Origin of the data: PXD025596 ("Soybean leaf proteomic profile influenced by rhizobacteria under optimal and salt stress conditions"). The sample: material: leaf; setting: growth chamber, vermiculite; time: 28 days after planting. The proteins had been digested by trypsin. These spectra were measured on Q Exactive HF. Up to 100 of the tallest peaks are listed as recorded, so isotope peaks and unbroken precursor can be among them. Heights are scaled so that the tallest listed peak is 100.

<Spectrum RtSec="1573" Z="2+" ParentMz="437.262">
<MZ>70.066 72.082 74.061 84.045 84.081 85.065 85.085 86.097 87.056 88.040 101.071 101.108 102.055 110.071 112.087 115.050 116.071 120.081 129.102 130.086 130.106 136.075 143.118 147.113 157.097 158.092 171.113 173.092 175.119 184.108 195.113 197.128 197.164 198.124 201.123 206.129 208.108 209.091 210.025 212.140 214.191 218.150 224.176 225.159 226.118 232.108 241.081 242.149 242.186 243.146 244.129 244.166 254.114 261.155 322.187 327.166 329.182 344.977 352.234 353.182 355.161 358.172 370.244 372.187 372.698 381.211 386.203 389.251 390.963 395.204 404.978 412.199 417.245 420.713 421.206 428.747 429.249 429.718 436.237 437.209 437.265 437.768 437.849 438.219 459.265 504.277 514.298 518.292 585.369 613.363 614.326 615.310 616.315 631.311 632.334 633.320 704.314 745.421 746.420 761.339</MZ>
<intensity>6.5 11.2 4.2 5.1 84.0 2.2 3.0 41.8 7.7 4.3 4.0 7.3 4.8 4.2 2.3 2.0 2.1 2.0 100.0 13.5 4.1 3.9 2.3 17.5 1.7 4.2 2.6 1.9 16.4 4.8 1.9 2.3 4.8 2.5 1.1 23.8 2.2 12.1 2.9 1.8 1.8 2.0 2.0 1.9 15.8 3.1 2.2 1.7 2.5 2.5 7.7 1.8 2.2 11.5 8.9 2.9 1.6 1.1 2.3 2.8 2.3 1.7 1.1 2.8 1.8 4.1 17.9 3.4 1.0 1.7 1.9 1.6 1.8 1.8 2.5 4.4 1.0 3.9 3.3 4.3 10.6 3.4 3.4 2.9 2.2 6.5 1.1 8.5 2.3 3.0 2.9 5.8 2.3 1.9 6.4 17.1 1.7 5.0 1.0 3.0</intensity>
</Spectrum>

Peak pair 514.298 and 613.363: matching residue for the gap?
Gap 99.065: valine (V), residue mass 99.068.

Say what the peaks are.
[(147.113, "y1 +K"), (261.155, "y2 +N"), (417.245, "y4 +GV"), (504.277, "y5 +S"), (632.334, "y6 +Q"), (745.421, "y7 +L"), (242.186, "b2 +KL"), (370.244, "b3 +Q"), (514.298, "b5 +SG"), (613.363, "b6 +V"), (129.102, "y1-H2O"), (130.086, "y1-NH3"), (243.146, "y2-H2O"), (244.129, "y2-NH3"), (614.326, "y6-H2O"), (615.310, "y6-NH3"), (224.176, "b2-H2O"), (225.159, "b2-NH3"), (352.234, "b3-H2O"), (101.108, "a1"), (214.191, "a2"), (585.369, "a6"), (428.747, "p-NH3++"), (329.182, "int LQS"), (358.172, "int SGVN"), (372.187, "int QSGV"), (386.203, "int LQSG"), (72.082, "imm. V"), (84.045, "imm. Q-NH3"), (84.081, "imm. K-NH3"), (86.097, "imm. L/I"), (87.056, "imm. N"), (101.071, "imm. Q"), (85.085, "imm. K-NH3 isotope"), (130.106, "y1-H2O isotope"), (429.249, "p-NH3++ isotope"), (616.315, "y6-NH3 isotope"), (746.420, "y7 isotope")]

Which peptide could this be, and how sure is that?
- KLQSGVNK [0.99]

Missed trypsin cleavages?
Number missed: 1, directly after K1.

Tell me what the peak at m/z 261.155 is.
That's y2 at m/z 261.155, in other words the last 2 residues (NK), charge 1+.